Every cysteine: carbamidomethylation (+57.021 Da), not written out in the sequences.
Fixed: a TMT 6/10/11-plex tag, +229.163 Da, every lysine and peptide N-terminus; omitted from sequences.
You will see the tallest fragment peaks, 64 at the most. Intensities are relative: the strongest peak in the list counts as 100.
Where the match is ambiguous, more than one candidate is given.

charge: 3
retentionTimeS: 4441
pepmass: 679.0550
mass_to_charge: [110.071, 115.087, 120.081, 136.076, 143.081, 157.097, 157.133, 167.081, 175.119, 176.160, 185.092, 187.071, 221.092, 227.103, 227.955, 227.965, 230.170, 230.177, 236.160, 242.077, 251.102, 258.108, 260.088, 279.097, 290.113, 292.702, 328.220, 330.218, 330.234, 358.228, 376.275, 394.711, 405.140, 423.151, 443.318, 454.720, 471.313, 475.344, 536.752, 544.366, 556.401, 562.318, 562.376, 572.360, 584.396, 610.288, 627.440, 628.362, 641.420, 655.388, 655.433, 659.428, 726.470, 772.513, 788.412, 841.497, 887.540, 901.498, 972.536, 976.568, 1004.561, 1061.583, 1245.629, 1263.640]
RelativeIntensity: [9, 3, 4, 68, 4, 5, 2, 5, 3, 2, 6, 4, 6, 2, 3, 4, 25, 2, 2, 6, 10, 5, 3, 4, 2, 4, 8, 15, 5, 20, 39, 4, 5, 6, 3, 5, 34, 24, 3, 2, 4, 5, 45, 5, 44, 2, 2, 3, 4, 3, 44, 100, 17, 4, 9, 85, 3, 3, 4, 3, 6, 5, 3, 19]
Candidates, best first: {"QLLAADYGSDLPSVK": "confident, 99%"}
Mods: only the fixed ones; Elemental formula: C86[13C]8H153N19[15N]2O28; Calculated monoisotopic mass: 2034.1403 Da; Precursor mass error: +1.4 ppm; Share of listed intensity explained: 87%; Bond coverage: 14 of 14; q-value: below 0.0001; Species: Drosophila melanogaster; Order not fixed by the main ion series: none
Identified fragments: internal AA-CO = 115.087, immonium Y = 136.076, internal AA = 143.081, internal PS-CO = 157.097, internal PS-H2O = 167.081, internal PS = 185.092, internal AD = 187.071, internal YG = 221.092, intact tag = 230.170, internal GSD-H2O = 242.077, internal DY-CO = 251.102, internal AAD = 258.108, internal GSD = 260.088, internal DY = 279.097, y4++ = 330.218, a1 = 330.234, b1 = 358.228, y1 = 376.275, internal DYGS = 423.151, a2 = 443.318, b2 = 471.313, y2 = 475.344, y3-H2O = 544.366, a3 = 556.401, y3 = 562.376, b3 = 584.396, a4 = 627.440, y4-H2O = 641.420, b4 = 655.433, y4 = 659.428, b5 = 726.470, y5 = 772.513, b6 = 841.497, y6 = 887.540, a7 = 976.568, b7 = 1004.561, b8 = 1061.583, b10-H2O = 1245.629, b10 = 1263.640

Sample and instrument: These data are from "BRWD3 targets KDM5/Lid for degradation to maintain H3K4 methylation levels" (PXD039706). Species of origin: Drosophila melanogaster. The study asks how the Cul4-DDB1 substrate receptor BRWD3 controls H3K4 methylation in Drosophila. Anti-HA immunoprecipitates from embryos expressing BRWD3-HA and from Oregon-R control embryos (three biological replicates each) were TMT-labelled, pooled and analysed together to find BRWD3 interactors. Recorded for this sample: material: embryos; time: 18-24 h after egg laying; extract: anti-HA immunoprecipitation; mixed conditions: BRWD3-HA IP and Oregon-R control IP, 3 replicates each. Digestion of the proteins employed trypsin. The instrument was Orbitrap Fusion, and the fragmentation method was HCD.